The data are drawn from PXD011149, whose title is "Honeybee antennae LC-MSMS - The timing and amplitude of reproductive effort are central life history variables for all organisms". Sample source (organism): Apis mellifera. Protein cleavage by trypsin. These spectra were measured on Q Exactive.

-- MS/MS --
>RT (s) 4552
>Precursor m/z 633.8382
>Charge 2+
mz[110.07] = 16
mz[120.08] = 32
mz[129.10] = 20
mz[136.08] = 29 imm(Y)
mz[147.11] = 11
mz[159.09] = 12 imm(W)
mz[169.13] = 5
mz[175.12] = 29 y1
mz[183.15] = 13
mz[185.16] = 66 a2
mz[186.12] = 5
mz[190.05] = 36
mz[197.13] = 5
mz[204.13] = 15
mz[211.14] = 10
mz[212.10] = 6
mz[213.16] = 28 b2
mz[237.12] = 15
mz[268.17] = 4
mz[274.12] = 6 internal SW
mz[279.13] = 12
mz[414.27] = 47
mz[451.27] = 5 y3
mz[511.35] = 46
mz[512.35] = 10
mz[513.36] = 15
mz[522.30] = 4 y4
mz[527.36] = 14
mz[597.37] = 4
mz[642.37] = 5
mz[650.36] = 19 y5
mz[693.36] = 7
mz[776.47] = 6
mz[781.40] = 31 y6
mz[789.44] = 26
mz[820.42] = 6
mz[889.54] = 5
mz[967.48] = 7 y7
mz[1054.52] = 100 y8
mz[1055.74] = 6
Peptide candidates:
- IVSWMQAYIR 99%
PTMs: none; Mass error: +2.2 ppm; Bond coverage: 7 of 9; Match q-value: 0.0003; Protein match: Myosin heavy chain, muscle isoform X13 (LOC409843, A0A7M7IMM0); Organism: Apis mellifera; Measured neutral mass: 1265.662 Da; Residues the ladder does not order: I1-V2, Y8-I9